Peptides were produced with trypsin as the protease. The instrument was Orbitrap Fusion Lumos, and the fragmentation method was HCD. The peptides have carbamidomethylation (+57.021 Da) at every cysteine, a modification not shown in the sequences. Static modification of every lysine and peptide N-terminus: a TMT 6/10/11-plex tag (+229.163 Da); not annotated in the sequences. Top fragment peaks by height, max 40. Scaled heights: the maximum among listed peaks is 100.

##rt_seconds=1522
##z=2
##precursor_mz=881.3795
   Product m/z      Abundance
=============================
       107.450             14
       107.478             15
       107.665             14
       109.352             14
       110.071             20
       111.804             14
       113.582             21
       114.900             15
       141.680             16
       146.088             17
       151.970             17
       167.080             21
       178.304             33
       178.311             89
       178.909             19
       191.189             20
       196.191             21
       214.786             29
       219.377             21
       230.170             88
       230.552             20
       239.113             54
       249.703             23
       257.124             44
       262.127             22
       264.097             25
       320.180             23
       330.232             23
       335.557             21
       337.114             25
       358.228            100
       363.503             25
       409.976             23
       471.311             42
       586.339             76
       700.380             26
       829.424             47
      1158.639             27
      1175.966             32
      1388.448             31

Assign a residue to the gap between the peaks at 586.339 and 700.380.
The gap equals 114.041 and corresponds to asparagine (N), which has a residue mass of 114.043.

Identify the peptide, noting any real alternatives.
QIDNECTGNEDHT, 0.99

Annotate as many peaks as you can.
imm H (110.071), tag ion (230.170), y2-H2O (239.113), y2 (257.124), a1 (330.232), b1 (358.228), b2 (471.311), b3 (586.339), b4 (700.380), b5 (829.424)

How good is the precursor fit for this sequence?
A theoretical m/z of 881.3810 puts the error at -1.7 ppm.

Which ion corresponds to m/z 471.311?
What appears at m/z 471.311 is b2, namely the first 2 residues (QI), charge 1+.

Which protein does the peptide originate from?
Apolipoprotein B-100 (Apob, E9Q414), residues 473 to 485.

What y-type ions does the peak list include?
y2.